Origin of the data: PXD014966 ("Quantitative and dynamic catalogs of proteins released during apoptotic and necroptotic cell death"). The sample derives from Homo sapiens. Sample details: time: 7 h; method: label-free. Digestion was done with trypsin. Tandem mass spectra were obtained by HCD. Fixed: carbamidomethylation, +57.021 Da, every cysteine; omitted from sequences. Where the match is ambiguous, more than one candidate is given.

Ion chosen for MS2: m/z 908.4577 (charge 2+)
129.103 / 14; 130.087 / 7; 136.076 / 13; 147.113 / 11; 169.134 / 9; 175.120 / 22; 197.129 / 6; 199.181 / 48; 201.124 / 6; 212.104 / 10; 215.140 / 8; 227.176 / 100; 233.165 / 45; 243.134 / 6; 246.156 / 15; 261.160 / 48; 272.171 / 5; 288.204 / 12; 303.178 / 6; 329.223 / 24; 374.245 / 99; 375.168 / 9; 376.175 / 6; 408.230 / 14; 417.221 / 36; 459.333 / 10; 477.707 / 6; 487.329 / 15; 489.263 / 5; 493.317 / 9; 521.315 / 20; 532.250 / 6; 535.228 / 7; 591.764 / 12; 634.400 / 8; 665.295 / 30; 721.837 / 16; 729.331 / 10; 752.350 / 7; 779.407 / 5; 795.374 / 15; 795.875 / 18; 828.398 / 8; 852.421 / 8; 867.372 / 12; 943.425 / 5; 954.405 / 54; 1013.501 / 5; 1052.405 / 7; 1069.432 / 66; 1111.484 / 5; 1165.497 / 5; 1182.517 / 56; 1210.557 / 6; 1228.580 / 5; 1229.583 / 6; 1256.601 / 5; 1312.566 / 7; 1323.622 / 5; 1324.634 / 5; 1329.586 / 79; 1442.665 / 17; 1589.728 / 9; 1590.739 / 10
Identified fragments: 175.120 is y1, 199.181 is a2, 227.176 is b2, 233.165 is int(LF-CO), 261.160 is int(LF), 303.178 is y2, 374.245 is b3, 408.230 is int(FIF), 417.221 is y3, 459.333 is a4, 477.707 is y8²⁺, 487.329 is b4, 521.315 is int(LFIF), 532.250 is y4, 591.764 is y10²⁺, 634.400 is b5, 665.295 is y11²⁺, 721.837 is y12²⁺, 752.350 is y6, 795.374 is y13²⁺, 795.875 is y13²⁺ iso1, 867.372 is y7, 954.405 is y8, 1052.405 is y9-NH3, 1069.432 is y9, 1165.497 is y10-NH3, 1182.517 is y10, 1312.566 is y11-NH3, 1329.586 is y11, 1442.665 is y12, 1589.728 is y13, 1590.739 is y13 iso1
Best candidate: ILFIFIDSDHT[Dehydrated]DNQR
Estimated confidence: 50%
Lower-ranked matches: ILFIFIDSD[Dehydrated]HTDNQR (25%); ILFIFIDSDHTD[Dehydrated]NQR (10%)
Too few site-determining ions to place the modification firmly.
Measured neutral mass: 1814.901 Da